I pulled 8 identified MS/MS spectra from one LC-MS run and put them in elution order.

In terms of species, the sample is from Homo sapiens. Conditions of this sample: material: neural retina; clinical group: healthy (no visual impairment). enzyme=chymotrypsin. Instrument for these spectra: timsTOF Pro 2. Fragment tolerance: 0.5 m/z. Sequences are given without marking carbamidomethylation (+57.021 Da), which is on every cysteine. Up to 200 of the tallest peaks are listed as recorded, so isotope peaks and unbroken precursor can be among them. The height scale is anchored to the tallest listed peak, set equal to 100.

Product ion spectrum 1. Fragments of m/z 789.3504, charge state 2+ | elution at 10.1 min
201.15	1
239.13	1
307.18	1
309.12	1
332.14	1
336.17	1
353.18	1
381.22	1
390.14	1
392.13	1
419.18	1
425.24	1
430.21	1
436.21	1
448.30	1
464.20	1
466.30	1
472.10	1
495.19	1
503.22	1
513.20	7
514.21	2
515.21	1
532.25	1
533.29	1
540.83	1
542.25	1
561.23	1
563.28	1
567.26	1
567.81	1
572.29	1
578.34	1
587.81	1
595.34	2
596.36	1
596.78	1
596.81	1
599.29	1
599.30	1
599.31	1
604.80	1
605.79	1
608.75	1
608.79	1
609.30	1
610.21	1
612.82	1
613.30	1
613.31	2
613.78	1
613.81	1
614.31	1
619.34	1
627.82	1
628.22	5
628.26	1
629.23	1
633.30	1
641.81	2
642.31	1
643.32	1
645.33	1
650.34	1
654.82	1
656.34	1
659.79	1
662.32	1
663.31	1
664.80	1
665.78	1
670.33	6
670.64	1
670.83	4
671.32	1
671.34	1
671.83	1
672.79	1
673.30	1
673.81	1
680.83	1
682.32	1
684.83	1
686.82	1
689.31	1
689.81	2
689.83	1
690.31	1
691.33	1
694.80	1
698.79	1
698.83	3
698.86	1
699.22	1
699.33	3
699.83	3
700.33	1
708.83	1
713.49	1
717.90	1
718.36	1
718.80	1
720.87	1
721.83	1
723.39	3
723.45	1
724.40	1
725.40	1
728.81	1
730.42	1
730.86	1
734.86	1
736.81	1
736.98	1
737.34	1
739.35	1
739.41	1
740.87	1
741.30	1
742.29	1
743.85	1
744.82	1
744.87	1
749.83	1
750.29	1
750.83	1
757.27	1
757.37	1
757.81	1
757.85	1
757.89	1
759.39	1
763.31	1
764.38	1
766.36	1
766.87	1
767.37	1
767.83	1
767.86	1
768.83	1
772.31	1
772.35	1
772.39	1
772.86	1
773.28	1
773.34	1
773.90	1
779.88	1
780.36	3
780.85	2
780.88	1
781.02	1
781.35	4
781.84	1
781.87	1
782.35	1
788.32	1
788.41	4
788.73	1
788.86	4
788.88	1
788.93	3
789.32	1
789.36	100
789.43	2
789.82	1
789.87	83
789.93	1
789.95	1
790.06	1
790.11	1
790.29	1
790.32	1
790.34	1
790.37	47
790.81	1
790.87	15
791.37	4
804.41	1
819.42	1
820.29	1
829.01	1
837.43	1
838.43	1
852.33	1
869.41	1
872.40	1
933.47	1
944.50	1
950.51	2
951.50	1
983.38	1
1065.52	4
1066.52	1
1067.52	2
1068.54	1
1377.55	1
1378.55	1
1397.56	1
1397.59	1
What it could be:
1) TVKHEQNIDCGGGY (prob. 99%)
Calculated monoisotopic mass: 1576.6940 Da | Explained intensity: 13% | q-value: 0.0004
Marked peaks:
201.15 b2+
239.13 y2+
353.18 y4+
448.30 b4-H2O+
466.30 b4+
495.19 y5-H2O+
513.20 y5+
514.21 y5+ isotope
567.26 a5+
578.34 b5-NH3+
595.34 b5+
610.21 y6-H2O+
628.22 y6+
641.81 b11++
670.33 b12++
689.31 y12++
698.83 b13++
723.39 b6+
741.30 y7+
742.29 y7+ isotope
780.36 prec-H2O++
819.42 b7-H2O+
837.43 b7+
933.47 b8-NH3+
950.51 b8+
951.50 b8+ isotope
983.38 y9+
1065.52 b9+
1066.52 b9+ isotope
1377.55 y12+
1378.55 y12+ isotope

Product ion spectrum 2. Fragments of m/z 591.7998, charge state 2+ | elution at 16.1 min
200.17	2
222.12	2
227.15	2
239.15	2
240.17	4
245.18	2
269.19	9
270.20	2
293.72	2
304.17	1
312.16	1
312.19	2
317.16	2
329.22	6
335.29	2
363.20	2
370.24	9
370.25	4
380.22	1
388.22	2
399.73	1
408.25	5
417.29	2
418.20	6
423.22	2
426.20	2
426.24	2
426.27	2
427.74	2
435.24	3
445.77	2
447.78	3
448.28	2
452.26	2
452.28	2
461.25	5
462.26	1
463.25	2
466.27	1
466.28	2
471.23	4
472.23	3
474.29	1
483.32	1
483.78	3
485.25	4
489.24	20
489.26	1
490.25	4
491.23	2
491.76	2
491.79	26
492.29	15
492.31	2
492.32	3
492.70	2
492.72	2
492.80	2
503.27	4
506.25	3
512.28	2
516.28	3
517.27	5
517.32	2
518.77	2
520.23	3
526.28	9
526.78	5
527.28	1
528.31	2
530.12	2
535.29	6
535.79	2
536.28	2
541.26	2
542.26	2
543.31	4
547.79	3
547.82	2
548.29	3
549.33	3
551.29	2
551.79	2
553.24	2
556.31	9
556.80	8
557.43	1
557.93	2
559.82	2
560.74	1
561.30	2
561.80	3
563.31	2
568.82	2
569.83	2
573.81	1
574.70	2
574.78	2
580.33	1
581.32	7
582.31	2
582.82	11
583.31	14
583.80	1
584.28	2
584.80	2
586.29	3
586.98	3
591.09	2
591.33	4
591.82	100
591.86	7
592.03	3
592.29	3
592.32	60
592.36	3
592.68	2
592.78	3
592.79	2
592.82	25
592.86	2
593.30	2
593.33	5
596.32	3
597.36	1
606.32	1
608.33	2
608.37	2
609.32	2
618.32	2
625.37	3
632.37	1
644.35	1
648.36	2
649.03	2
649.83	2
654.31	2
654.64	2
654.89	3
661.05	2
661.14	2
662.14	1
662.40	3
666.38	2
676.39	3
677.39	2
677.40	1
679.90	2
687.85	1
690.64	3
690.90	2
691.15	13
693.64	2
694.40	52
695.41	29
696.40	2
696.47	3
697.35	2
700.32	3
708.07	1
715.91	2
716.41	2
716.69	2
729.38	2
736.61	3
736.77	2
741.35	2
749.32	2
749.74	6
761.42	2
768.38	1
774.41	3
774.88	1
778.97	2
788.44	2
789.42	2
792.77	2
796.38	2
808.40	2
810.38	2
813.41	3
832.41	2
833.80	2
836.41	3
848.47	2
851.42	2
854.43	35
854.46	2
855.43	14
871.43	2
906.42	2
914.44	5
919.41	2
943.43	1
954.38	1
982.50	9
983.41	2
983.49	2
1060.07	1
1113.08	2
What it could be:
1) AEKCPNLTHL (prob. 99%)
Calculated monoisotopic mass: 1181.5863 Da | Explained intensity: 28% | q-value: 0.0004
Marked peaks:
269.19 y2+
312.19 b3-NH3+
329.22 b3+
370.24 y3+
461.25 a4+
471.23 b4-H2O+
483.32 y4+
489.24 b4+
491.79 y8++
526.28 b9++
556.31 y9++
582.82 prec-H2O++
586.29 b5+
694.40 y6+
695.41 y6+ isotope
700.32 b6+
813.41 b7+
854.43 y7+
914.44 b8+
982.50 y8+
983.41 y8+ isotope

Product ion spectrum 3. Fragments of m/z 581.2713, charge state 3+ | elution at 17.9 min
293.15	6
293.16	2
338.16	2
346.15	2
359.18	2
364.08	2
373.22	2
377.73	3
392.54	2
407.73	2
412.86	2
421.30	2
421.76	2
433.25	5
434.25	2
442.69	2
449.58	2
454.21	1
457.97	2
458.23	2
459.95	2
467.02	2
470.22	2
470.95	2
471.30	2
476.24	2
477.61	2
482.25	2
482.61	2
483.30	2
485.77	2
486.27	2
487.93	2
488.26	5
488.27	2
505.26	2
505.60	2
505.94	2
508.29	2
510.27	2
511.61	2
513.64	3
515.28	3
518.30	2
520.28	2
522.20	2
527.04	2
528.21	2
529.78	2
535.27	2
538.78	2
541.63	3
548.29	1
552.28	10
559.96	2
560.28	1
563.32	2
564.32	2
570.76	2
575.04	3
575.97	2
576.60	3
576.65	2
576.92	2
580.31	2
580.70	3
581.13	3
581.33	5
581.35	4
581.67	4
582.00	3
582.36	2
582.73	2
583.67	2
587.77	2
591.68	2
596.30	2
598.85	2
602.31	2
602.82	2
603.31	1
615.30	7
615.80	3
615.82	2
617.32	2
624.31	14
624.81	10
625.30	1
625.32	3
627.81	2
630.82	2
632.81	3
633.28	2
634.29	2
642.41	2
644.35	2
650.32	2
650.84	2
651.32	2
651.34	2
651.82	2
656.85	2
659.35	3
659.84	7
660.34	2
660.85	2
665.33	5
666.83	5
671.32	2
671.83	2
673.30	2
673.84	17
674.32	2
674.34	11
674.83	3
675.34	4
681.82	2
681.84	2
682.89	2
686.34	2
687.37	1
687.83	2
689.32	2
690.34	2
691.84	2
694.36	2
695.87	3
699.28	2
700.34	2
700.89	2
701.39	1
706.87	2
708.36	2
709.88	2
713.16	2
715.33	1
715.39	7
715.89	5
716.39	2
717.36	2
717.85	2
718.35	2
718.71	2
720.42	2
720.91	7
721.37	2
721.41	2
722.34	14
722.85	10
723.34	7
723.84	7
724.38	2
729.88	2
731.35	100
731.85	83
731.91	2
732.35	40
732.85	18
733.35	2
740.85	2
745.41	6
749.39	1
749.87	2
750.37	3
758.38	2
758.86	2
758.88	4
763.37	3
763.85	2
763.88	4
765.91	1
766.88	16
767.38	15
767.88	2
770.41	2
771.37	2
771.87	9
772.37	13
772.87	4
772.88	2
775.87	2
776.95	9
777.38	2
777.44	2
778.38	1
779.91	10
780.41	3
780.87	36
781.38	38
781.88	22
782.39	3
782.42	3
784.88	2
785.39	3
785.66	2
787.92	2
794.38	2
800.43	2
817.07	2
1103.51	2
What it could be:
1) EFRSPKENDSGVDVY (prob. 99%)
Calculated monoisotopic mass: 1740.7955 Da | Explained intensity: 24% | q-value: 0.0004
Marked peaks:
433.25 b3+
434.25 b3+ isotope
520.28 b4+
552.28 y5+
617.32 b5+
624.31 b11++
673.84 b12++
722.34 b13-H2O++
731.35 b13++
745.41 b6+
771.87 b14-H2O++
780.87 b14++

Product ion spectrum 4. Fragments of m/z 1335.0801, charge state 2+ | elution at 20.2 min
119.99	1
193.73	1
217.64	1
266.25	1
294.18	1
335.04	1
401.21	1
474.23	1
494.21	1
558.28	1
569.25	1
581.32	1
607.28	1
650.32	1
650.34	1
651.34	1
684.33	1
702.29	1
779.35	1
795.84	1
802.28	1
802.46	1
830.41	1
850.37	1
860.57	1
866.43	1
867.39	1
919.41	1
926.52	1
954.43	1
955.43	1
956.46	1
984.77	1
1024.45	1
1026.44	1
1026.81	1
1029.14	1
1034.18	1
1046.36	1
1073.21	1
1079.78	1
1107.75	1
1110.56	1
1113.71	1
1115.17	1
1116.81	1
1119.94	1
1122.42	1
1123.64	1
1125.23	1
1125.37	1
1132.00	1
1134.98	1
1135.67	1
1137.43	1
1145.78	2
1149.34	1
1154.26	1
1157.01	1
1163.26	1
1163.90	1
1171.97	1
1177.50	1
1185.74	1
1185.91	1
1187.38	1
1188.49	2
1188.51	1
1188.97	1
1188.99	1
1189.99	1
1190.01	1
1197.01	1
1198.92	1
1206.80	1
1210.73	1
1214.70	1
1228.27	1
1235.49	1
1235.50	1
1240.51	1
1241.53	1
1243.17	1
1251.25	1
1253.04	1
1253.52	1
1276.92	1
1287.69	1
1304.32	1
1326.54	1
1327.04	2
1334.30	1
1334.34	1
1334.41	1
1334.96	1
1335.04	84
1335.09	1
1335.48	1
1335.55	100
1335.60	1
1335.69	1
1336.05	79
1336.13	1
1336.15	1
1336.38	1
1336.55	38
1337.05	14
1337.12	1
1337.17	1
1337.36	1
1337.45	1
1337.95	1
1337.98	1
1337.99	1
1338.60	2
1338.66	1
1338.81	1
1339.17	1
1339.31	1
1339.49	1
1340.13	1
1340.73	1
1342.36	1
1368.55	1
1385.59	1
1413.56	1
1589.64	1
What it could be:
1) SQNAGQKNQSEEQSEASSEQLDQF (prob. 90%)
Calculated monoisotopic mass: 2668.1485 Da | Explained intensity: 2% | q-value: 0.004
Marked peaks:
119.99 F immonium
294.18 y2+
401.21 b4+
569.25 b6-NH3+
650.34 y5+
779.35 y6+
866.43 y7+
867.39 y7+ isotope
956.46 b9+
1024.45 y9+
1026.44 b10-NH3+
1134.98 y20++
1240.51 y11+
1241.53 y11+ isotope
1368.55 y12+

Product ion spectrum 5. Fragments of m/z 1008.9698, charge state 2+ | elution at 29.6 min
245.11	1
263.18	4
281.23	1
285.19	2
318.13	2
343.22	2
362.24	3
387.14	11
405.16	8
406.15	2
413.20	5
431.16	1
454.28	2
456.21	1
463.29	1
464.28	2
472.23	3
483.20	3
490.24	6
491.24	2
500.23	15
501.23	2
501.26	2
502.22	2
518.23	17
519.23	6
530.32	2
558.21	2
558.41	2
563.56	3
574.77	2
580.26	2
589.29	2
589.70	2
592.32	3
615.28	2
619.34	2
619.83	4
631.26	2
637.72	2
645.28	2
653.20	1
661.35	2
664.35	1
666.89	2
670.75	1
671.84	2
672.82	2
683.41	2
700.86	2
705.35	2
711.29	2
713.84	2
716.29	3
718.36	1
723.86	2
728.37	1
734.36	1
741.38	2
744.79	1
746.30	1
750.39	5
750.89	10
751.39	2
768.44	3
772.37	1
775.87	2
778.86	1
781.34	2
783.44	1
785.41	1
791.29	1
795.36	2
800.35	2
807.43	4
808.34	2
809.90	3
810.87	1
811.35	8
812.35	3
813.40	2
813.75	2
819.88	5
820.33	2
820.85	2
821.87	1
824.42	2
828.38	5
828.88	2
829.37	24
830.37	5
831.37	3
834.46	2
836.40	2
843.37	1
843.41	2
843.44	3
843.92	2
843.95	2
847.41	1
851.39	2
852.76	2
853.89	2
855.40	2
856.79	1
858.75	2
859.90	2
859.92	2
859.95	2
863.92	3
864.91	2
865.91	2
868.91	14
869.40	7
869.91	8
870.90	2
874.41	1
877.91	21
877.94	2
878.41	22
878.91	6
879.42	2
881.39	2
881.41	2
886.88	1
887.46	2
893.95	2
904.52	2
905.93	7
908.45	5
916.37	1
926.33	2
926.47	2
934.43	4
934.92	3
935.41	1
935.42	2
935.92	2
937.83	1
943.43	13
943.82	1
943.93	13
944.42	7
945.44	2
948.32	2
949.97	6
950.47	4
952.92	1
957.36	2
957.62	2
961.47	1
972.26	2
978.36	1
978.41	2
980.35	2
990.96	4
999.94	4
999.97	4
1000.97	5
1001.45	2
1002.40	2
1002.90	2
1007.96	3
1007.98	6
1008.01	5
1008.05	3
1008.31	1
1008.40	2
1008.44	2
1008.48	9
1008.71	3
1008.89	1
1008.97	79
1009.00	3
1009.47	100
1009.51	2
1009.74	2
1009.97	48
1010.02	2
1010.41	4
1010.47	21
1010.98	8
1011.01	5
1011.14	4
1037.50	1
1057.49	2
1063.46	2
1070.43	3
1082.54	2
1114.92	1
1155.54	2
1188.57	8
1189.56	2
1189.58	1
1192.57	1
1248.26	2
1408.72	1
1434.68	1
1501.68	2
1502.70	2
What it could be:
1) SDDSIPDVPQKQDETVML (prob. 99%)
Calculated monoisotopic mass: 2015.9358 Da | Explained intensity: 21% | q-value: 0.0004
Marked peaks:
245.11 y2-H2O+
263.18 y2+
318.13 b3+
362.24 y3+
387.14 b4-H2O+
405.16 b4+
406.15 b4+ isotope
463.29 y4+
490.24 a5+
500.23 b5-H2O+
501.23 b5-H2O+ isotope
518.23 b5+
519.23 b5+ isotope
592.32 y5+
615.28 b6+
750.39 y13++
811.35 b8-H2O+
812.35 b8-H2O+ isotope
829.37 b8+
830.37 b8+ isotope
877.91 b16++
926.33 b9+
943.43 b17++
999.97 prec-H2O++
1037.50 b10-NH3+
1188.57 y10+
1189.56 y10+ isotope
1408.72 b13-NH3+

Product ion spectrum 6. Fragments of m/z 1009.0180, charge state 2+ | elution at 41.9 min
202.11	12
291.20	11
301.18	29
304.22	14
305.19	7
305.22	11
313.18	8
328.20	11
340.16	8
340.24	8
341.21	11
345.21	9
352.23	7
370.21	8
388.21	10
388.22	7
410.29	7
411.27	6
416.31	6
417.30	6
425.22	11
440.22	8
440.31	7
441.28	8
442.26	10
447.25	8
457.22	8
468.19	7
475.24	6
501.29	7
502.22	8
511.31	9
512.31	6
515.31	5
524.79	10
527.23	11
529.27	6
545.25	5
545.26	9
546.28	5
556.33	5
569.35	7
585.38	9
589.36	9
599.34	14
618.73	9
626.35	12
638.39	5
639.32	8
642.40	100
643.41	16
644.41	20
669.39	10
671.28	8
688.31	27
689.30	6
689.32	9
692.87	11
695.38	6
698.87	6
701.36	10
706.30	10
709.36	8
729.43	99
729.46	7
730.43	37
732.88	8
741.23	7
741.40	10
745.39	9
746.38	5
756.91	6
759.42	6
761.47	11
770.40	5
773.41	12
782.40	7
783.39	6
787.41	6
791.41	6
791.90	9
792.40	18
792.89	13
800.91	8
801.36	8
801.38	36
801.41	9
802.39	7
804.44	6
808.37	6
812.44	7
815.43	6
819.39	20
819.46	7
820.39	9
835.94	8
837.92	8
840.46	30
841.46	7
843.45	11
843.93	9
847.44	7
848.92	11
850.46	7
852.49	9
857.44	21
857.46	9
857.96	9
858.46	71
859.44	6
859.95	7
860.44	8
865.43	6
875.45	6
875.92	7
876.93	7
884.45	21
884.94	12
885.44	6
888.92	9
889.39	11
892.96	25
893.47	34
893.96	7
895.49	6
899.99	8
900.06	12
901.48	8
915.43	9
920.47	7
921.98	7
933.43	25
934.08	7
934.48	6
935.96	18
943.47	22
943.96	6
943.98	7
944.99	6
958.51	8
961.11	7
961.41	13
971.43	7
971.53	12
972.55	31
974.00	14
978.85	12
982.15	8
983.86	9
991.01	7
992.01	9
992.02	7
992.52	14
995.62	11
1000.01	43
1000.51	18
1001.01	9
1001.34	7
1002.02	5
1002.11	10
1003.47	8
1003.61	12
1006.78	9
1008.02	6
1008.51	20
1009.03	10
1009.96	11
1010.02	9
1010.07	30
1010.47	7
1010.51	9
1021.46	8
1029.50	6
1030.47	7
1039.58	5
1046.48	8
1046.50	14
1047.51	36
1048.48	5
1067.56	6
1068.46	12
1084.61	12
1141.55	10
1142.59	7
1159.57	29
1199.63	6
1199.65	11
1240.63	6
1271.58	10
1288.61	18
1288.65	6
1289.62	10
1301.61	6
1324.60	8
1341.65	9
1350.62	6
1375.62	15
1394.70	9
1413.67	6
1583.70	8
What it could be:
1) SNVSSSGSINLLESPQLATL (prob. 99%)
Calculated monoisotopic mass: 2016.0375 Da | Explained intensity: 32% | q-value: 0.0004
Marked peaks:
202.11 b2+
301.18 b3+
304.22 y3+
370.21 b4-H2O+
388.21 b4+
417.30 y4+
447.25 a5+
457.22 b5-H2O+
475.24 b5+
545.26 b6-NH3+ or y5+
642.40 y6+
643.41 y6+ isotope
688.31 b8-H2O+
706.30 b8+
729.43 y7+
791.41 a9+
801.38 b9-H2O+
819.39 b9+
840.46 y8-H2O+
858.46 y8+
859.44 y8+ isotope
915.43 b10-H2O+
933.43 b10+
971.53 y9+
1000.01 prec-H2O++
1029.50 b11-NH3+
1046.50 b11+
1067.56 y10-NH3+
1084.61 y10+
1141.55 b12-H2O+
1159.57 b12+
1271.58 b13-NH3+
1288.61 b13+
1375.62 b14+

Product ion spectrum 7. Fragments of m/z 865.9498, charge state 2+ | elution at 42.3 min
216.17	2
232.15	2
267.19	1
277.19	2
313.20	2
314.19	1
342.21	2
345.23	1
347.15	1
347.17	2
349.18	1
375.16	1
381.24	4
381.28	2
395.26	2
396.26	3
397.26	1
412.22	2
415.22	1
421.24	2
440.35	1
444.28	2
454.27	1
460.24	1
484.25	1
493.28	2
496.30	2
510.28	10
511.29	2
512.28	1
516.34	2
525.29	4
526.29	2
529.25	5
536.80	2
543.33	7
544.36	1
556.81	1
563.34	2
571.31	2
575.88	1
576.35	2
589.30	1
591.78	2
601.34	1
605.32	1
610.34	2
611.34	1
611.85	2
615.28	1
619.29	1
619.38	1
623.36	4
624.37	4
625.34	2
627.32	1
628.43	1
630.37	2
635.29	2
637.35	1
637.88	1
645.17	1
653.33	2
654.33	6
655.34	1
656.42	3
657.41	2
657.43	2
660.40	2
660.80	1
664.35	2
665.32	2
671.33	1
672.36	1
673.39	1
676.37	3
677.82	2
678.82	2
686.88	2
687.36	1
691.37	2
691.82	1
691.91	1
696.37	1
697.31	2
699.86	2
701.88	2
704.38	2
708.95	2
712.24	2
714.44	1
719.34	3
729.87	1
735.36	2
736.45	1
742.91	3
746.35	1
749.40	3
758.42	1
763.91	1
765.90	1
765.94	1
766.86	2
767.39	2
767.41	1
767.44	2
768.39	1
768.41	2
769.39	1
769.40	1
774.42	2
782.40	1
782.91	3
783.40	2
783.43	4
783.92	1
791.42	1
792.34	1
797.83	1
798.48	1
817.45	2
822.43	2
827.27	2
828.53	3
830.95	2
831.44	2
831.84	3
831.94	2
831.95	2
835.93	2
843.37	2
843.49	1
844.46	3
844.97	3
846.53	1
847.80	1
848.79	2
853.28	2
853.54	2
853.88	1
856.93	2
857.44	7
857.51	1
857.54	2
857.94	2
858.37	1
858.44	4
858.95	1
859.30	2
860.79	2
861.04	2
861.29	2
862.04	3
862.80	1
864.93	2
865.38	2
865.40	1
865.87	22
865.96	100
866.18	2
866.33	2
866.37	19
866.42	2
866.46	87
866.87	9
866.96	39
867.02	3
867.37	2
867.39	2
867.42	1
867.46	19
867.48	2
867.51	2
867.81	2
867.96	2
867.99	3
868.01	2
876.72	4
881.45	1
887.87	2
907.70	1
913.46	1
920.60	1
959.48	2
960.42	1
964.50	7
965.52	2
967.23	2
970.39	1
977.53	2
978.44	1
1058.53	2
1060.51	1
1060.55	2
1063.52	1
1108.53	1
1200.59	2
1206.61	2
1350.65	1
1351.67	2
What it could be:
1) APNLEEINNILESKF (prob. 95%)
Calculated monoisotopic mass: 1729.8887 Da | Explained intensity: 10% | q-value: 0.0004
Marked peaks:
381.24 y3+
396.26 b4+
510.28 y4+
511.29 y4+ isotope
525.29 b5+
526.29 b5+ isotope
623.36 y5+
637.35 b6-NH3+
654.33 b6+
655.34 b6+ isotope
736.45 y6+
749.40 b7-H2O+
767.44 b7+
783.43 b14++
857.44 prec-H2O++
881.45 b8+
964.50 y8+
965.52 y8+ isotope
977.53 b9-H2O+
1108.53 b10+
1206.61 y10+
1350.65 b12+
1351.67 b12+ isotope

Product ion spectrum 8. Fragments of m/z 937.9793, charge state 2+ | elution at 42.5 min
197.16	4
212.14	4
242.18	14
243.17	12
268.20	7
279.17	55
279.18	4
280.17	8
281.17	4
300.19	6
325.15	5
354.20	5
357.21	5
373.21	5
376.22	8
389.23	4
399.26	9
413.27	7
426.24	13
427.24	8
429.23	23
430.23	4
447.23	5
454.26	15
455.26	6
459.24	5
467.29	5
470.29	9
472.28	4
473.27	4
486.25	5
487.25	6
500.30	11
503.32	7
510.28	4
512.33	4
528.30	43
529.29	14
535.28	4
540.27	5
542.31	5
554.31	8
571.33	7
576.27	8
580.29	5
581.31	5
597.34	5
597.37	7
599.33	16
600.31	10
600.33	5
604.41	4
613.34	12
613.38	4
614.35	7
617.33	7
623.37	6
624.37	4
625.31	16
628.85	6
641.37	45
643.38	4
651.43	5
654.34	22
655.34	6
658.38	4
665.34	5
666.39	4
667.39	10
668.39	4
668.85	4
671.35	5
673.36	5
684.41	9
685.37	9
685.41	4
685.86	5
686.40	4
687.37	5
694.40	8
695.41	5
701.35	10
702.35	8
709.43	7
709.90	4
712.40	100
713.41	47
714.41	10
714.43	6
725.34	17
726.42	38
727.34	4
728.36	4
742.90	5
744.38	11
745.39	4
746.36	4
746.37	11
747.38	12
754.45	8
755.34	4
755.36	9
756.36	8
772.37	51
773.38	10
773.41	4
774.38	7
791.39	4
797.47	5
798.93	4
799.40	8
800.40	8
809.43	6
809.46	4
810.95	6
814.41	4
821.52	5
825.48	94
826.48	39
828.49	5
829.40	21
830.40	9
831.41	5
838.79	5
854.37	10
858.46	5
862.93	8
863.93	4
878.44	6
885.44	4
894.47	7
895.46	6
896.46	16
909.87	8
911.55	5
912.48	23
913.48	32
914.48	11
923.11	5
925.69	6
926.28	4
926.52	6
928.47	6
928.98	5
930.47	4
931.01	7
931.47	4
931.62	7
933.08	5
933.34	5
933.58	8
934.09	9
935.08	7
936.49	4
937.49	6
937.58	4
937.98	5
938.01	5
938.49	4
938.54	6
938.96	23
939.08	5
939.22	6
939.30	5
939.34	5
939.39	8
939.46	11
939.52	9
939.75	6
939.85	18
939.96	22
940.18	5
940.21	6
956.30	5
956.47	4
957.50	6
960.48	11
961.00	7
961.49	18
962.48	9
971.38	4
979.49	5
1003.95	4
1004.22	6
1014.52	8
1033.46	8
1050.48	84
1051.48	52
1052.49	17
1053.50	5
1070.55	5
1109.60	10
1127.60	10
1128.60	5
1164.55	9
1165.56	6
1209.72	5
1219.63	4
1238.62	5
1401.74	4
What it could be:
1) EVAEVIALPVEQGNFPY (prob. 98%)
Calculated monoisotopic mass: 1873.9462 Da | Explained intensity: 35% | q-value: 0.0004
Marked peaks:
279.17 y2+
300.19 b3+
426.24 y3+
429.23 b4+
430.23 b4+ isotope
500.30 a5+
510.28 b5-H2O+
528.30 b5+
529.29 b5+ isotope
540.27 y4+
580.29 y5-NH3+
597.37 y5+
613.34 a6+
623.37 b6-H2O+
641.37 b6+
684.41 a7+
694.40 b7-H2O+
712.40 b7+
713.41 b7+ isotope
725.34 y6+
825.48 b8+
826.48 b8+ isotope
854.37 y7+
1033.46 y9-NH3+
1050.48 y9+
1051.48 y9+ isotope